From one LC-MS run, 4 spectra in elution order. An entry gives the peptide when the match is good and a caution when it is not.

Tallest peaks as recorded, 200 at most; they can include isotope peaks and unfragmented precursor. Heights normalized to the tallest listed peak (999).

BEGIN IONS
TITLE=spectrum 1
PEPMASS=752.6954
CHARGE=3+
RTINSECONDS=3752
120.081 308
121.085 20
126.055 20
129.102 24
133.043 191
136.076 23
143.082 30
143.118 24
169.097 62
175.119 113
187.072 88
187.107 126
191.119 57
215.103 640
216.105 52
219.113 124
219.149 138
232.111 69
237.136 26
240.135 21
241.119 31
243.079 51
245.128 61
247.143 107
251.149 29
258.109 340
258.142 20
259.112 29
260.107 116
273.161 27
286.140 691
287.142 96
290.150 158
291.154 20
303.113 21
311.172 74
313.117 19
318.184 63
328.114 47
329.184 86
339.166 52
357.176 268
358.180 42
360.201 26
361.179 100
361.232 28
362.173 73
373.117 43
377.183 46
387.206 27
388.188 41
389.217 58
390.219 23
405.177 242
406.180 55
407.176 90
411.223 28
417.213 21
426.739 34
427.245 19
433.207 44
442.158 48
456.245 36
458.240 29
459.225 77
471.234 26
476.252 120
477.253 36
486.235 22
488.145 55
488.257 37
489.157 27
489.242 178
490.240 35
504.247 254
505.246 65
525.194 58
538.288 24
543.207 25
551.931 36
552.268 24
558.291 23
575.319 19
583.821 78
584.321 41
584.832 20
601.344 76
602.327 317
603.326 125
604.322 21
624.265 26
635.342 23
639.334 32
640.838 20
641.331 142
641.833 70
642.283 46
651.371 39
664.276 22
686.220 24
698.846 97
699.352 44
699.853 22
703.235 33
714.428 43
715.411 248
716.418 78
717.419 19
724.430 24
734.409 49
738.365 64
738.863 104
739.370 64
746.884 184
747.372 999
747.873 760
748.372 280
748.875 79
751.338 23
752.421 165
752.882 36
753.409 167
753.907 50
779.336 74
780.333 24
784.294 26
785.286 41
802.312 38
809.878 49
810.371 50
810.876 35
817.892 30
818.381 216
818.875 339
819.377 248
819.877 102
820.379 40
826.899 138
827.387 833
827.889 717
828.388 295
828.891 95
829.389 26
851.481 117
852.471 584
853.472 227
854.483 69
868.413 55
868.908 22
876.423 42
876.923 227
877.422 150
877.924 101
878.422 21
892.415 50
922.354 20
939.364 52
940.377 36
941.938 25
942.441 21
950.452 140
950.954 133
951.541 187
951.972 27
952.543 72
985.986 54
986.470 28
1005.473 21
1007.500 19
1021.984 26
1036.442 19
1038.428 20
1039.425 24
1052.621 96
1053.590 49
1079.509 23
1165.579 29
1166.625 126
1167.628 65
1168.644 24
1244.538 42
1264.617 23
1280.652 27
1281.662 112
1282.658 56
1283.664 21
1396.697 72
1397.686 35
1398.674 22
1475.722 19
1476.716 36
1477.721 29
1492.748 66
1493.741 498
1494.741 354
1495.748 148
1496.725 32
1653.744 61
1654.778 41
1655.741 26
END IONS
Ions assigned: y1 +R at 175.119; y3 +GQ(+0.98) at 361.179; y4 +Q at 489.242; y4 2+ at 245.128; y5 +I at 602.327; y6 +I at 715.411; y7 +H at 852.471; y7 2+ at 426.739; y8 +V at 951.541; y10 +NT at 1166.625; y10 2+ at 583.821; y11 +D at 1281.662; y11 2+ at 641.331; y12 +D at 1396.697; y12 2+ at 698.846; y13 +P at 1493.741; y13 2+ at 747.372; y14 2+ +C(+57.02) at 827.387; y15 2+ +V at 876.923; y16 2+ +F at 950.452; y17 2+ +A at 985.986; b2 +VD at 215.103; b3 +A at 286.140; b4 +A at 357.176; b5 +F at 504.247; b15 at 1654.778; y4-H2O at 471.234; y11-NH3 at 1264.617; y13-H2O at 1475.722; y13-NH3 at 1476.716; y13-H2O 2+ at 738.365; y13-NH3 2+ at 738.863; y14-H2O 2+ at 818.381; y15-NH3 2+ at 868.413; y16-NH3 2+ at 941.938; b4-H2O at 339.166; b5-H2O at 486.235; b15-H2O 2+ at 818.875; a2 at 187.107; a3 at 258.142; a4 at 329.184; a5 at 476.252; internal AA at 143.082; internal DA at 187.072; internal AF-CO at 191.119; internal AF at 219.113; internal FV-CO at 219.149; internal VC(+57.02)-CO at 232.111; internal VH at 237.136; internal FV at 247.143; internal HI at 251.149; internal DAA at 258.109; internal VC(+57.02) at 260.107; internal AAF at 290.150; internal AFV at 318.184; internal PDD at 328.114; internal C(+57.02)PD at 373.117; internal AAFV at 389.217; internal DAAF at 405.177; internal FVC(+57.02) at 407.176; internal PDDN at 442.158; internal C(+57.02)PDD at 488.145; internal PDDNT at 543.207; imm. F at 120.081; imm. C(cam) at 133.043; imm. F isotope at 121.085; b2 isotope at 216.105; internal DAA isotope at 259.112; b3 isotope at 287.142; internal AAF isotope at 291.154; b4 isotope at 358.180; internal AAFV isotope at 390.219; internal DAAF isotope at 406.180; y7 2+ isotope at 427.245; a5 isotope at 477.253; b5 isotope at 505.246; y10 2+ isotope at 584.321; y5 isotope at 603.326; y11 2+ isotope at 641.833; y12 2+ isotope at 699.352; y12 2+ 2nd isotope at 699.853; y6 isotope at 716.418; y6 2nd isotope at 717.419; y13-NH3 2+ isotope at 739.370; y13 2+ isotope at 747.873; y13 2+ 2nd isotope at 748.372; y13 2+ 3rd isotope at 748.875; b15-H2O 2+ isotope at 819.377; b15-H2O 2+ 2nd isotope at 819.877; b15-H2O 2+ 3rd isotope at 820.379; y14 2+ isotope at 827.889; y14 2+ 2nd isotope at 828.388; y14 2+ 3rd isotope at 828.891; y7 isotope at 853.472; y7 2nd isotope at 854.483; y15-NH3 2+ isotope at 868.908; y15 2+ isotope at 877.422; y15 2+ 2nd isotope at 877.924; y15 2+ 3rd isotope at 878.422; y16-NH3 2+ isotope at 942.441; y16 2+ isotope at 950.954; y8 isotope at 952.543; y10 isotope at 1167.628; y11 isotope at 1282.658; y11 2nd isotope at 1283.664; y13-NH3 isotope at 1477.721; y13 isotope at 1494.741; y13 2nd isotope at 1495.748
Putative peptide: VDAAFVC(+57.02)PDDNTVHIIQGQ(+0.98)R
Est. probability: 90%
Runners-up: VDAAFVC(+57.02)PDDNTVHIIQ(+0.98)GQR (confidence 10%)
Same sequence; the site is what is uncertain.
Error: +0.1 ppm
Intensity explained: 81%
Precursor neutral mass: 2255.064 Da

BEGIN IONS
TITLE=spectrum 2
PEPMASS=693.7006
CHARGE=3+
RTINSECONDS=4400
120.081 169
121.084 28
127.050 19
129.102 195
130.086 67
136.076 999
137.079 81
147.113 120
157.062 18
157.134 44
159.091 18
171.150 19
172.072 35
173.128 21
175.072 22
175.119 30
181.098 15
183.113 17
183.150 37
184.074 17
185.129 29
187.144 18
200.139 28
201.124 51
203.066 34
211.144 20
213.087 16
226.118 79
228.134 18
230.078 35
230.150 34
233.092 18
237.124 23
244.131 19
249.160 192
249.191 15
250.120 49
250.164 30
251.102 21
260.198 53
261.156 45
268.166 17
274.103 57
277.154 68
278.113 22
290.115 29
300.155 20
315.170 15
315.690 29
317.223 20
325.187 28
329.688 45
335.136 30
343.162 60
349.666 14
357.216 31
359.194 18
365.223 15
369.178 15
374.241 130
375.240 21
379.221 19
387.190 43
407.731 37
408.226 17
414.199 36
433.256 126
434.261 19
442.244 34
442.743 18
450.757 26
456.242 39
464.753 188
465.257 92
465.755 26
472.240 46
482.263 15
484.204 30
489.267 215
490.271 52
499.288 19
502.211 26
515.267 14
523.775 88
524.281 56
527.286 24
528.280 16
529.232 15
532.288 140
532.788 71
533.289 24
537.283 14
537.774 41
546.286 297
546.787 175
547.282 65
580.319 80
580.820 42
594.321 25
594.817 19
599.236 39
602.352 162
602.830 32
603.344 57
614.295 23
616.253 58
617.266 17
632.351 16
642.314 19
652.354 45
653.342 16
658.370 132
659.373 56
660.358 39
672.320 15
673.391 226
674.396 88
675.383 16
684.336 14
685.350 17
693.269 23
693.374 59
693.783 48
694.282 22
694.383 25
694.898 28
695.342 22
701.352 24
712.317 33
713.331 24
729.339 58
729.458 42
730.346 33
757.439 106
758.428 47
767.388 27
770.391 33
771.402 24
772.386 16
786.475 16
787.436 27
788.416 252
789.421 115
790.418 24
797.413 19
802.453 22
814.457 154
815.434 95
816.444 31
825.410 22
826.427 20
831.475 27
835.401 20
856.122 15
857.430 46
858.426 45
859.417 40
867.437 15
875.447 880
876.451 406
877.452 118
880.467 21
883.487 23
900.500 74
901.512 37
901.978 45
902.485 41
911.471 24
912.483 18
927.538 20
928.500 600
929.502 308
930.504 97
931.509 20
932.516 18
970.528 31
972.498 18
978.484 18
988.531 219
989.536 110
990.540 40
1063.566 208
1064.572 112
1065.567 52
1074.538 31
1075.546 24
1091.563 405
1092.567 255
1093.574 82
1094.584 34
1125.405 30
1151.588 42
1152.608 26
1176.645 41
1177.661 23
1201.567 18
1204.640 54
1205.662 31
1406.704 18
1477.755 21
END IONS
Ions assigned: y1 +K at 147.113; y2 +I at 260.198; y3 +N at 374.241; y4 +D at 489.267; y5 +I at 602.352; y6 +A at 673.391; y7 +D at 788.416; y8 +S at 875.447; y9 +L at 988.531; y10 +Y at 1151.588; y16 2+ at 901.978; b2 +YI at 277.154; b3 +R at 433.256; b5 +PQ at 658.370; b5 2+ at 329.688; b6 +V at 757.439; b6 2+ at 379.221; b7 +G at 814.457; b7 2+ at 407.731; b8 +N at 928.500; b8 2+ at 464.753; b9 +Y at 1091.563; b9 2+ at 546.286; b10 +L at 1204.640; b10 2+ at 602.830; b12 +SD at 1406.704; b13 +A at 1477.755; y1-H2O at 129.102; y1-NH3 at 130.086; y3-NH3 at 357.216; y4-NH3 at 472.240; y8-H2O at 857.430; y9-H2O at 970.528; b8-NH3 at 911.471; b8-NH3 2+ at 456.242; b9-NH3 at 1074.538; b9-H2O 2+ at 537.283; b9-NH3 2+ at 537.774; b10-NH3 2+ at 594.321; b12-NH3 2+ at 695.342; a2 at 249.160; a8 at 900.500; a9 at 1063.566; internal AI-CO at 157.134; internal GN at 172.072; internal LS-CO at 173.128; internal SD-CO at 175.072; internal LS-H2O at 183.113; internal AI at 185.129; internal QV-CO at 200.139; internal LS at 201.124; internal SD at 203.066; internal PQ at 226.118; internal QV at 228.134; internal DN at 230.078; internal NY-CO at 250.120; internal SDA at 274.103; internal NY at 278.113; internal DAI at 300.155; internal PQV at 325.187; internal GNY at 335.136; internal IDN at 343.162; internal LSDA at 387.190; internal AIDN at 414.199; imm. Y at 136.076; imm. Y isotope at 137.079; a2 isotope at 250.164; y3 isotope at 375.240; b3 isotope at 434.261; b8 2+ isotope at 465.257; b8 2+ 2nd isotope at 465.755; y4 isotope at 490.271; b9 2+ isotope at 546.787; b10-NH3 2+ isotope at 594.817; b5 isotope at 659.373; y6 isotope at 674.396; y7 isotope at 789.421; y7 2nd isotope at 790.418; y8-H2O isotope at 858.426; y8 isotope at 876.451; y8 2nd isotope at 877.452; y16 2+ isotope at 902.485; b8 isotope at 929.502; b8 2nd isotope at 930.504; b8 3rd isotope at 931.509; y9 isotope at 989.536; y9 2nd isotope at 990.540; a9 isotope at 1064.572; a9 2nd isotope at 1065.567; b9-NH3 isotope at 1075.546; b9 isotope at 1092.567; b9 2nd isotope at 1093.574; b9 3rd isotope at 1094.584
Putative peptide: YIRPQVGNYLSDAIDNIK
Est. probability: 99%
Error: +0.2 ppm
Intensity explained: 75%
Precursor neutral mass: 2078.080 Da

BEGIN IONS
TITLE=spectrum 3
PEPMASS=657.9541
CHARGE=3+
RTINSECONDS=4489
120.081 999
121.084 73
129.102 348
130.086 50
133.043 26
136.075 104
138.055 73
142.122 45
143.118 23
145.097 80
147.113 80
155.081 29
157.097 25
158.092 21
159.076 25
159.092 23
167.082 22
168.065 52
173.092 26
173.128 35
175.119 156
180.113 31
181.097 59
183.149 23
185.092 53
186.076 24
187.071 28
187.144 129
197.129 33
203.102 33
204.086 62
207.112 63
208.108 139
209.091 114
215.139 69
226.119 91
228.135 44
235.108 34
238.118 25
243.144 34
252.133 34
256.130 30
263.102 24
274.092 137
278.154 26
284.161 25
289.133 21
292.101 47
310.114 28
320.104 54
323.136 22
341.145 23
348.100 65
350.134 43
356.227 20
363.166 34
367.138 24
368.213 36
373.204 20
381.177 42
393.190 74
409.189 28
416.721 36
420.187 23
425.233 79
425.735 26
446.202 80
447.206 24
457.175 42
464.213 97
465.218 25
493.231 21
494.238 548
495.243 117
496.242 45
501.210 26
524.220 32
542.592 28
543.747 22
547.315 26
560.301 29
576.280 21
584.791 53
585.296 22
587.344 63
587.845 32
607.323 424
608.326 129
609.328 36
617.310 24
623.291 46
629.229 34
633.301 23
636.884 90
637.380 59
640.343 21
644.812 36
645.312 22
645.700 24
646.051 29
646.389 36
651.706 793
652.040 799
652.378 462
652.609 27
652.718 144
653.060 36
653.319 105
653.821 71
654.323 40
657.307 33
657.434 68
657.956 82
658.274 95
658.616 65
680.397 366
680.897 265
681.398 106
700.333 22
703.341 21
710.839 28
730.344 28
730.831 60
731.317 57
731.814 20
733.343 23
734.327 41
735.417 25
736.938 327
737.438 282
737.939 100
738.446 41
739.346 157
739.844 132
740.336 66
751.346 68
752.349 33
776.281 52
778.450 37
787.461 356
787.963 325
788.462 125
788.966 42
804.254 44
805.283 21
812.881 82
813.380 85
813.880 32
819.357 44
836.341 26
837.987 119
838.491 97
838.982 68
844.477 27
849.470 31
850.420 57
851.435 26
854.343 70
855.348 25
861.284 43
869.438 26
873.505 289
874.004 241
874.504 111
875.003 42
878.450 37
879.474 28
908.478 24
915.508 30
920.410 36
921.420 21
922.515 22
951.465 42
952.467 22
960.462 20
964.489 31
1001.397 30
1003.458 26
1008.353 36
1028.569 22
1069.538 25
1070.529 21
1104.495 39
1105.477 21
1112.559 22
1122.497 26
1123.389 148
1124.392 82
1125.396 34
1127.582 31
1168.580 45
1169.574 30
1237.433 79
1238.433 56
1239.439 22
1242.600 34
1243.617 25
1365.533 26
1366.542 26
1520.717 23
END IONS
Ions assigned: y1 +R at 175.119; y3 +SM at 393.190; y4 +T at 494.238; y5 +I at 607.323; y6 +K at 735.417; y6 2+ at 368.213; y7 +N at 849.470; y7 2+ at 425.233; y8 +D at 964.489; y10 +GF at 1168.580; y10 2+ at 584.791; y11 2+ +H at 653.319; y12 2+ +D at 710.839; y13 2+ +G at 739.346; y14 2+ +F at 812.881; b3 +C(+39.99)GF at 348.100; b8 at 861.284; b9 +F at 1008.353; b10 +D at 1123.389; b11 +N at 1237.433; b12 +K at 1365.533; y1-NH3 at 158.092; y2-NH3 at 289.133; y7-NH3 2+ at 416.721; y10-NH3 2+ at 576.280; y11-NH3 2+ at 644.812; y13-H2O 2+ at 730.344; y13-NH3 2+ at 730.831; a3 at 320.104; precursor 3+ at 657.956; internal GDH at 310.114; internal NKI at 356.227; internal GDHG at 367.138; internal GFFG at 409.189; imm. F at 120.081; imm. F isotope at 121.084; y7 2+ isotope at 425.735; y4 isotope at 495.243; y4 2nd isotope at 496.242; y10 2+ isotope at 585.296; y5 isotope at 608.326; y5 2nd isotope at 609.328; y11-NH3 2+ isotope at 645.312; y11 2+ isotope at 653.821; y11 2+ 2nd isotope at 654.323; y13 2+ isotope at 739.844; y14 2+ isotope at 813.380; y14 2+ 2nd isotope at 813.880; b10 isotope at 1124.392; b10 2nd isotope at 1125.396; y10 isotope at 1169.574; b11 isotope at 1238.433; b11 2nd isotope at 1239.439; b12 isotope at 1366.542
Putative peptide: C(+39.99)GFFGDHGFDNKITSMR
Est. probability: 70%
Precursor neutral mass: 1970.840 Da

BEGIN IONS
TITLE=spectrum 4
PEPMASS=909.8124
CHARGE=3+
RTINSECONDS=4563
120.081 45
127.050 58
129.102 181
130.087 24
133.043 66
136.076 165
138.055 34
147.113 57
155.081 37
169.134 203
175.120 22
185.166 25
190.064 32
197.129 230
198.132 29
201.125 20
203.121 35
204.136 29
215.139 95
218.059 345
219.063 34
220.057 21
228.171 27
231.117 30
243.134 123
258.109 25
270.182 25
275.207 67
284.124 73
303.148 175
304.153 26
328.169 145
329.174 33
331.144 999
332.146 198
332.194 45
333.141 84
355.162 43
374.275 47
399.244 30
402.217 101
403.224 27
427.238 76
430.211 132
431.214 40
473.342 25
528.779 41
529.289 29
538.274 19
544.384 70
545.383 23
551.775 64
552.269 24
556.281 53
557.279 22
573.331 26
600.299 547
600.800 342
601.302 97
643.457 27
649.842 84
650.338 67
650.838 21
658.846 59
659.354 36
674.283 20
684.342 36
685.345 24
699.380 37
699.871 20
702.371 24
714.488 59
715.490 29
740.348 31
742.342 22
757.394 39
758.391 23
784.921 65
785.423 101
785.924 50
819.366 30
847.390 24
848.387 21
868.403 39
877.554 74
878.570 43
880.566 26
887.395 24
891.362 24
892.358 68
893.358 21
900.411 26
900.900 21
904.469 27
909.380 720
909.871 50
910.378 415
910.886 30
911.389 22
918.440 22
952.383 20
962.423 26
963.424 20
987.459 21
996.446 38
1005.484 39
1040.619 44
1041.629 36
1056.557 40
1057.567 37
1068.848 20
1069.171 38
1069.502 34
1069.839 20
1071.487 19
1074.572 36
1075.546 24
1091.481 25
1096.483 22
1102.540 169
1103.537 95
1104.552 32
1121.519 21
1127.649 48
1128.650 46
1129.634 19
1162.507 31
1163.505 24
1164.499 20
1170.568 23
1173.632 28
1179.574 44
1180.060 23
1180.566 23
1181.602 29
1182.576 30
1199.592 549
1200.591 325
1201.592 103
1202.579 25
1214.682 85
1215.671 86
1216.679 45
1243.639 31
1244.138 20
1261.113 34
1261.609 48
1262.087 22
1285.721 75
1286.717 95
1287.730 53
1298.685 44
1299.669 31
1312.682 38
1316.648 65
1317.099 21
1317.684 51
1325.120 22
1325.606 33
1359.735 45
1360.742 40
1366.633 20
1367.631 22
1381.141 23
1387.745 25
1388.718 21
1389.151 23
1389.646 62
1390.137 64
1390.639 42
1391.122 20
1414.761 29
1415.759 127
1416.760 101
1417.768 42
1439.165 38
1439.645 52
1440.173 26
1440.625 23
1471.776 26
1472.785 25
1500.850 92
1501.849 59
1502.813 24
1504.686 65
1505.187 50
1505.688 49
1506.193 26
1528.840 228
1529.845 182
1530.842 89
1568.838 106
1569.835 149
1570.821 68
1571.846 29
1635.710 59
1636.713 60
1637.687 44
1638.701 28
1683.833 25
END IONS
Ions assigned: y1 +K at 147.113; y2 +G at 204.136; y3 +Q at 332.194; y5 +LQ at 573.331; y6 +E at 702.371; y9 +SSE at 1005.484; y10 +P at 1102.540; y10 2+ at 551.775; y11 +P at 1199.592; y11 2+ at 600.299; y12 +L at 1312.682; b2 +LE at 243.134; y1-H2O at 129.102; y1-NH3 at 130.087; y11-NH3 at 1182.576; a2 at 215.139; y11 2+ isotope at 600.800; y11 2+ 2nd isotope at 601.302; y10 isotope at 1103.537; y11 isotope at 1200.591; y11 2nd isotope at 1201.592
Putative peptide: LEVGSDVRPTLM(+15.99)VLPPSSEELQQGK at M+2
Est. probability: 90%
Intensity explained: 22%
Precursor neutral mass: 2726.415 Da (M+2 peak)

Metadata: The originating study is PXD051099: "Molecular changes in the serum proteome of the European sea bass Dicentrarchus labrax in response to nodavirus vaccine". The sample was taken from Dicentrarchus labrax. Sample details: material: blood serum. Proteins were proteolysed with trypsin. The mass spectrometer was Orbitrap Exploris 480.